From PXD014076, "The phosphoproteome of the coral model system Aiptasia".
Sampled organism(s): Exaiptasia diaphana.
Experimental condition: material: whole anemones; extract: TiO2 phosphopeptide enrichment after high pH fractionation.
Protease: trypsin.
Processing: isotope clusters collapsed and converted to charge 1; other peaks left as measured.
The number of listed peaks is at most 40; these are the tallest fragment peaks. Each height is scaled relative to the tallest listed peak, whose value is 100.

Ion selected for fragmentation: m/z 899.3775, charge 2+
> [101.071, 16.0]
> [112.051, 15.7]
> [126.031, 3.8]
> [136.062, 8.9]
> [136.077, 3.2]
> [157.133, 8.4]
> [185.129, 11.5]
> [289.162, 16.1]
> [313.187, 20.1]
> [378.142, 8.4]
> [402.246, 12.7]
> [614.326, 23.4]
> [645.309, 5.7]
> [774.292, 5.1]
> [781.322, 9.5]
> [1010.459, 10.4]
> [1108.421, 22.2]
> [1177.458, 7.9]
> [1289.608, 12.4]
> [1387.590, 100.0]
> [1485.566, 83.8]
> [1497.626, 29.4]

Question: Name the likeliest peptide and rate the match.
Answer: ALQPIS(ph)PDDS(ph)PDLGGR
Estimated probability: 0.99
Runners-up: -

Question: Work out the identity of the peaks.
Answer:
- y13-H3PO4, 1387.59
- y13, 1485.57
- y6, 614.33
- y10, 1108.42
- b3, 313.19
- y3, 289.16
- immonium Q, 101.07
- y4, 402.25
- b2, 185.13
- y10-H3PO4, 1010.46
- y7, 781.32
- a2, 157.13
- PIS(ph) internal, 378.14
- y11-H3PO4, 1177.46

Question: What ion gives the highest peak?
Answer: The ion at m/z 1387.590 is y13-H3PO4, corresponding to the last 13 residues (PISPDDSPDLGGR), charge 1+ after loss of phosphoric acid.

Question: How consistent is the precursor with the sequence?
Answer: Against the calculated m/z of 899.3764, the error is +1.2 ppm.

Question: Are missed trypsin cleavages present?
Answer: No, none.